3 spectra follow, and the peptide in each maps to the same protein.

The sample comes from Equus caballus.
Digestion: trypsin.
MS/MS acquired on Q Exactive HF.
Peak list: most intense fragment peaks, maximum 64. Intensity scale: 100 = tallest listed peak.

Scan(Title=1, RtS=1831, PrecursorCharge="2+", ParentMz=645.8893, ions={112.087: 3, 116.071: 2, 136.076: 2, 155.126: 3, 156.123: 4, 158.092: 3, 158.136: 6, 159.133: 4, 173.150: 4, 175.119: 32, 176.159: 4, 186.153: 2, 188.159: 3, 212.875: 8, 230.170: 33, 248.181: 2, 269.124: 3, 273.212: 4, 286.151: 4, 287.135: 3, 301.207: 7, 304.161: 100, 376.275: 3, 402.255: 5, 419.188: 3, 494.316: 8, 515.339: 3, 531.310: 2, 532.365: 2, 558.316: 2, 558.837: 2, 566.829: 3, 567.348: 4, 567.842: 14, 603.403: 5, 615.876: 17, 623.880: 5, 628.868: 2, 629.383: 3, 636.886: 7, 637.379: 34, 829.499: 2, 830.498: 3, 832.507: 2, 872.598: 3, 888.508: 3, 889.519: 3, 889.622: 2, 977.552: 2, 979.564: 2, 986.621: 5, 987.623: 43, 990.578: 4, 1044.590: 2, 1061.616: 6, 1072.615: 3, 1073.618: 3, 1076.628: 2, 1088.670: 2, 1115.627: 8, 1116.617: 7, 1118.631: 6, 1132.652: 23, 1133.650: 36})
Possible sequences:
1. (tmt)-ATLK(tmt)DER [99%]
Ions assigned: 175.12 -> y1 +R, 304.16 -> y2 +E, 419.19 -> y3 +D, 990.58 -> y6 +TLK(tmt), 301.21 -> b1 +(tmt)-A, 402.26 -> b2 +T, 515.34 -> b3 +L, 872.60 -> b4 +K(tmt), 987.62 -> b5 +D, 494.32 -> b5 2+, 558.84 -> b6 2+ +E, 158.09 -> y1-NH3, 286.15 -> y2-H2O, 287.14 -> y2-NH3, 273.21 -> a1, 636.89 -> p-H2O 2+, 637.38 -> p-NH3 2+, 112.09 -> Imm-R-NH3, 230.17 -> cleaved tag

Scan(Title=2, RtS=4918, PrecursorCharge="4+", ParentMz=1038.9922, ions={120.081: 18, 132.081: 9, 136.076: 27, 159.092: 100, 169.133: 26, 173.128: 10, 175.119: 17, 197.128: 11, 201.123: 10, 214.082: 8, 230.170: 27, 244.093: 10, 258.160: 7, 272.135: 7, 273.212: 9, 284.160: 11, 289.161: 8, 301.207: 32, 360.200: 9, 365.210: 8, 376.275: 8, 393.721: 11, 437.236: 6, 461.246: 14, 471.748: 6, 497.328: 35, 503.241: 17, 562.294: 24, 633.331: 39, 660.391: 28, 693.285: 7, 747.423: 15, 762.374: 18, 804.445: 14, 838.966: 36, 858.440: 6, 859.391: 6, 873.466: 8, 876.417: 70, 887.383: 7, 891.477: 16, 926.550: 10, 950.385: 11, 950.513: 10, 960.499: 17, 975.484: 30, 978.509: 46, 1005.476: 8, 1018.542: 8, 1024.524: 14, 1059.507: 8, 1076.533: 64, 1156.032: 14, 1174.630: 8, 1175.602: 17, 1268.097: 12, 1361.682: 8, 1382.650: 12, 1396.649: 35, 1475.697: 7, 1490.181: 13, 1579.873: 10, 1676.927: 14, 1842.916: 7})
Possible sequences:
1. (tmt)-APVYSGSSPVSGYFVDYREEDAGEWVTVNEATTANR [99%]
Ions assigned: 175.12 -> y1 +R, 289.16 -> y2 +N, 360.20 -> y3 +A, 461.25 -> y4 +T, 562.29 -> y5 +T, 633.33 -> y6 +A, 762.37 -> y7 +E, 876.42 -> y8 +N, 975.48 -> y9 +V, 1076.53 -> y10 +T, 1175.60 -> y11 +V, 1361.68 -> y12 +W, 1156.03 -> y20 2+, 1490.18 -> y26 2+, 301.21 -> b1 +(tmt)-A, 497.33 -> b3 +PV, 660.39 -> b4 +Y, 747.42 -> b5 +S, 804.45 -> b6 +G, 891.48 -> b7 +S, 978.51 -> b8 +S, 1174.63 -> b10 +PV, 1842.92 -> b16, 1268.10 -> b21 2+, 1396.65 -> b24 2+ +AGE, 272.14 -> y2-NH3, 859.39 -> y8-NH3, 1059.51 -> y10-NH3, 873.47 -> b7-H2O, 960.50 -> b8-H2O, 273.21 -> a1, 950.51 -> a8, 169.13 -> internal-PV-CO, 173.13 -> internal-VT-CO, 197.13 -> internal-PV, 201.12 -> internal-VT, 244.09 -> internal-NE, 284.16 -> internal-SPV, 120.08 -> Imm-F, 136.08 -> Imm-Y, 159.09 -> Imm-W, 230.17 -> cleaved tag

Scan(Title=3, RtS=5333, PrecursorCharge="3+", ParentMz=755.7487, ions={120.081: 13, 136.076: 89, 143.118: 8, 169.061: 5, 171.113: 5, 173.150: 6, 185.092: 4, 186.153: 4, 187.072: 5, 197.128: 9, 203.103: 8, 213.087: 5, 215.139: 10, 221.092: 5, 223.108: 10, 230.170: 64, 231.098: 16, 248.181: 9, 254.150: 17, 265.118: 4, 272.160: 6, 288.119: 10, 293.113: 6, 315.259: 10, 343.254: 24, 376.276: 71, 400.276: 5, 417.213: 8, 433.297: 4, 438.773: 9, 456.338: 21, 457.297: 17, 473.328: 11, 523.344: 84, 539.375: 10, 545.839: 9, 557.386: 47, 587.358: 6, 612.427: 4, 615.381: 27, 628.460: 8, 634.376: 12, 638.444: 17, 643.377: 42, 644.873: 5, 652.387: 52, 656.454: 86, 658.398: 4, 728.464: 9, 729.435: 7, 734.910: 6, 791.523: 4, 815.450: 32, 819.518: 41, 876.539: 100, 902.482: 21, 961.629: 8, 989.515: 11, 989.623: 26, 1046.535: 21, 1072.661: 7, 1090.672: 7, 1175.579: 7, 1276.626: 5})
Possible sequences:
1. (tmt)-ILTVYGLTEGSSYEFK(tmt) [99%]
Ions assigned: 376.28 -> y1 +K(tmt), 523.34 -> y2 +F, 652.39 -> y3 +E, 815.45 -> y4 +Y, 902.48 -> y5 +S, 989.52 -> y6 +S, 1046.54 -> y7 +G, 1175.58 -> y8 +E, 1276.63 -> y9 +T, 343.25 -> b1 +(tmt)-I, 456.34 -> b2 +L, 557.39 -> b3 +T, 656.45 -> b4 +V, 819.52 -> b5 +Y, 876.54 -> b6 +G, 989.62 -> b7 +L, 1090.67 -> b8 +T, 634.38 -> y3-H2O, 539.38 -> b3-H2O, 638.44 -> b4-H2O, 1072.66 -> b8-H2O, 315.26 -> a1, 628.46 -> a4, 791.52 -> a5, 961.63 -> a7, 143.12 -> internal-GL-CO, 169.06 -> internal-EG-H2O, 171.11 -> internal-GL, 187.07 -> internal-EG, 197.13 -> internal-LT-H2O, 203.10 -> internal-TE-CO, 213.09 -> internal-TE-H2O, 215.14 -> internal-LT, 221.09 -> internal-YG, 231.10 -> internal-TE, 254.15 -> internal-GLT-H2O, 265.12 -> internal-YE-CO, 272.16 -> internal-GLT, 288.12 -> internal-TEG, 293.11 -> internal-YE, 120.08 -> Imm-F, 136.08 -> Imm-Y, 230.17 -> cleaved tag

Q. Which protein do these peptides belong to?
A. Myomesin 2 (MYOM2, F7AS17).

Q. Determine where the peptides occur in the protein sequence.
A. ILTVYGLTEGSSYEFK (769-784), APVYSGSSPVSGYFVDYREEDAGEWVTVNEATTANR (835-870), ATLKDER (1200-1206).

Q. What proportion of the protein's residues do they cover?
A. 59 of 1488 residues, which is 4%.